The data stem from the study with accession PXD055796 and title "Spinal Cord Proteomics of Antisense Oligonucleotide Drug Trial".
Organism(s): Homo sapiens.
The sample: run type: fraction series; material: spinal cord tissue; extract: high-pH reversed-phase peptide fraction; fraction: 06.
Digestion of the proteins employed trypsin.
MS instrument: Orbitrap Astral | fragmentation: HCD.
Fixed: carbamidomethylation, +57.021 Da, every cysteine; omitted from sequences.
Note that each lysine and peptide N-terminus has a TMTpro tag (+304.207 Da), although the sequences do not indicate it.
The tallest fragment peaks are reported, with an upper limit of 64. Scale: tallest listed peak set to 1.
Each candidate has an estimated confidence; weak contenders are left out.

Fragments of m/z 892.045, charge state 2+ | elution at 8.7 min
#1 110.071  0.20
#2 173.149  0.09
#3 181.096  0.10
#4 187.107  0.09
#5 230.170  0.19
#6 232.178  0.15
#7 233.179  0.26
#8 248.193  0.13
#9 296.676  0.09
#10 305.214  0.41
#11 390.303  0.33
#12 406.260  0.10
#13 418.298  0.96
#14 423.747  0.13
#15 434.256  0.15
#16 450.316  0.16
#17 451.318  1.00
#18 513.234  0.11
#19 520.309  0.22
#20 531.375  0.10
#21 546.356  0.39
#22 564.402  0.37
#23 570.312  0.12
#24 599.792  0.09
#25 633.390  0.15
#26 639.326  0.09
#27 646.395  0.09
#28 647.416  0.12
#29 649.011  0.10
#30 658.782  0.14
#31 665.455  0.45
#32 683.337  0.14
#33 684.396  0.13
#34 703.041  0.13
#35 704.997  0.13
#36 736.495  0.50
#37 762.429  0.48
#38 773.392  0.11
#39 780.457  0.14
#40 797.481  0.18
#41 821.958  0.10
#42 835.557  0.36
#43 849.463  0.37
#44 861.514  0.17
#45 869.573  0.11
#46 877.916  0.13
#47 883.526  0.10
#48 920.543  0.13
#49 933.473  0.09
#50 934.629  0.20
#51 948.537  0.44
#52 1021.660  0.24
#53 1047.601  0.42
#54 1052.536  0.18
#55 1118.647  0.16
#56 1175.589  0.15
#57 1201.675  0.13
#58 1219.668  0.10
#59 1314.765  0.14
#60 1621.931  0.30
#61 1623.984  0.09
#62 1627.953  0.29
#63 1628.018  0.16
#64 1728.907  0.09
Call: IQTDSVVATLK (firm, 99%)
Molecular formula: C67[13C]14H141N15[15N]4O24; Calculated monoisotopic mass: 1782.0748 Da; Intensity explained: 58%; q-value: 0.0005; Protein: Porphobilinogen deaminase (HMBS, P08397); Residues: 33-43; Taxon: Homo sapiens; Precursor neutral mass: 1782.075 Da; Order not shown by the fragments: none
Peaks accounted for: {"451.32": "y1", "418.30": "b1", "736.50": "y4", "762.43": "b4", "665.46": "y3", "948.54": "b6", "1047.60": "b7", "305.21": "intact tag", "546.36": "b2", "849.46": "b5", "564.40": "y2", "835.56": "y5", "390.30": "a1", "1021.66": "y7", "934.63": "y6", "1118.65": "b8", "1314.77": "b10-H2O", "1201.68": "b9-H2O", "920.54": "a6", "647.42": "b3", "883.53": "precursor-NH3^2+", "1219.67": "b9", "187.11": "int SV"}